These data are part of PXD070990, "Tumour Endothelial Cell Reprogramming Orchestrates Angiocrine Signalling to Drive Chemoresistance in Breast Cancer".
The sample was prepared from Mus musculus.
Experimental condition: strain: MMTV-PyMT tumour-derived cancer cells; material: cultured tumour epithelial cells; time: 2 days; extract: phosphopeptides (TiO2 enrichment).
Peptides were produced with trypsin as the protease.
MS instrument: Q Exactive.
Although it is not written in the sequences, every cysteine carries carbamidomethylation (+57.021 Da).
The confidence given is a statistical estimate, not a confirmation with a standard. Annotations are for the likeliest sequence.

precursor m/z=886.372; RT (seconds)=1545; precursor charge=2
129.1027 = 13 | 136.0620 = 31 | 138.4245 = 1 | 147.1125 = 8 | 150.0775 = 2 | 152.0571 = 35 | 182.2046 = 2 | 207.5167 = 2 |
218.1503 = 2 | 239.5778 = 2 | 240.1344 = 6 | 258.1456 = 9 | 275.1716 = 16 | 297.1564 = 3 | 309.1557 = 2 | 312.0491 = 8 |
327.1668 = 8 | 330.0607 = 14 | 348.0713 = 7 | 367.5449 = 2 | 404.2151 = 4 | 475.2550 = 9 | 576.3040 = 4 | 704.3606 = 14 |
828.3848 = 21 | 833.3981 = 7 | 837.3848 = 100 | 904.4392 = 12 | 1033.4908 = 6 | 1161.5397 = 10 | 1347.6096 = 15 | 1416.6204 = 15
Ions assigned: 147.1125 y1 +K, 218.1503 y2 +A, 275.1716 y3 +G, 404.2151 y4 +E, 475.2550 y5 +A, 576.3040 y6 +T, 704.3606 y8 +GA, 833.3981 y9 +E, 904.4392 y10 +A, 1033.4908 y11 +E, 1161.5397 y13 +GA, 1347.6096 y15 +GE, 258.1456 b2 +KE, 129.1027 y1-H2O, 1416.6204 y16-H3PO4, 240.1344 b2-H2O, 327.1668 b3-H3PO4, 837.3848 prec-H3PO4^2+
Putative peptide: KES(ph)GEGAEAEGATAEGAK - 99%
PTMs: phosphorylation on S3
Monoisotopic mass: 1770.7309 Da
Explained intensity: 66%
Backbone bonds with an ion: 13 of 17
Protein match: Myristoylated alanine-rich C-kinase substrate (Marcks, P26645)
Observed mass: 1770.729 Da
Order not shown by the fragments: K1-E2, G4-E5, G6-A7, G11-A12